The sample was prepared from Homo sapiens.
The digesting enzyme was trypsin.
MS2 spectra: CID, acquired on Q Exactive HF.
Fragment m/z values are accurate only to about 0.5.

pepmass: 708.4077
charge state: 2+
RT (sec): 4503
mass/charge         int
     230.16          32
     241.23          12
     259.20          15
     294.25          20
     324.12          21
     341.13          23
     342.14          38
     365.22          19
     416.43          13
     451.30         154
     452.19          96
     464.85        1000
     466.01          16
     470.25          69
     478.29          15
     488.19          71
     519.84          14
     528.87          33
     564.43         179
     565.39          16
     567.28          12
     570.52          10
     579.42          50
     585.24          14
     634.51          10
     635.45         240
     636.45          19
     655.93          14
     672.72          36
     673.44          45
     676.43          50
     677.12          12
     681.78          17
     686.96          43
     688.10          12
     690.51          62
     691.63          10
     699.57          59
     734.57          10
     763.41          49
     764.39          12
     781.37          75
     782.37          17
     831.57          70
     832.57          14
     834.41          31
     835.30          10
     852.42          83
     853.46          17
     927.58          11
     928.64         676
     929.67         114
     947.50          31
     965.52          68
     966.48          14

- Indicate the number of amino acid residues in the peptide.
  The peptide is 10 residues long.

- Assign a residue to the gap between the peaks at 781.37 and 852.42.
  Delta = 71.05; match: alanine (A) (residue mass 71.04).

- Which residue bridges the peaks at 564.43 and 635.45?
  Delta = 71.02; match: alanine (A) (residue mass 71.04).

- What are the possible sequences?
  EETQPPVALK[TMTpro] (0.99)

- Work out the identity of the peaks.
  y1: 451.30
y2: 564.43
y3: 635.45
y5: 831.57
y6: 928.64
y6²⁺: 464.85
y7²⁺: 528.87
y8²⁺: 579.42
b4: 488.19
b7: 781.37
b8: 852.42
b9: 965.52
b3-H2O: 342.14
b4-H2O: 470.25
b7-H2O: 763.41
b8-H2O: 834.41
b9-H2O: 947.50
precursor-H2O²⁺: 699.57
y2 13C: 565.39
y3 13C: 636.45
b7 13C: 782.37
y5 13C: 832.57
b8 13C: 853.46
y6 13C: 929.67
b9 13C: 966.48

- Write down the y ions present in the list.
  y1, y2, y3, y5, y6, y7 and y8.

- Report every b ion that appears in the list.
  b4, b7, b8 and b9.

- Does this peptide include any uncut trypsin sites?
  Missed sites: 0.